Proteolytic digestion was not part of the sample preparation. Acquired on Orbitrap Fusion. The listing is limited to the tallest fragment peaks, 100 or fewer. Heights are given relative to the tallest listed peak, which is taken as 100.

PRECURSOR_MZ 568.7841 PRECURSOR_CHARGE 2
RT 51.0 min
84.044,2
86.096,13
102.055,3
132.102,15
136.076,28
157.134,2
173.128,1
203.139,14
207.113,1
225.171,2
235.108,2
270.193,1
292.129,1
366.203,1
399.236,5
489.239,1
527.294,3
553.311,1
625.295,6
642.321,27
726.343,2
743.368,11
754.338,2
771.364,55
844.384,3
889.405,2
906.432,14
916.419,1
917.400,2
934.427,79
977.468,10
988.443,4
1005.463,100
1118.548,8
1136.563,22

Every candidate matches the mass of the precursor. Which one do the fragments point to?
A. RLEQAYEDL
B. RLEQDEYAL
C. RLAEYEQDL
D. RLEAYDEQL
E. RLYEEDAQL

Answer: B

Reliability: high
Assignments: 1005.46 b8 | 934.43 b7 | 771.36 b6 | 136.08 imm. Y | 642.32 b5 | 1136.56 parent | 132.10 y1 | 906.43 a7 | 203.14 y2 | 86.10 imm. L/I | 743.37 a6 | 977.47 a8 | 625.30 b5-NH3 | 399.24 b3 | 988.44 b8-NH3 | 527.29 b4 | 102.06 imm. E | 754.34 b6-NH3 | 84.04 imm. E-H2O | 235.11 int YA | 917.40 b7-NH3 | 270.19 b2 | 207.11 int YA-CO | 366.20 y3 | 916.42 b7-H2O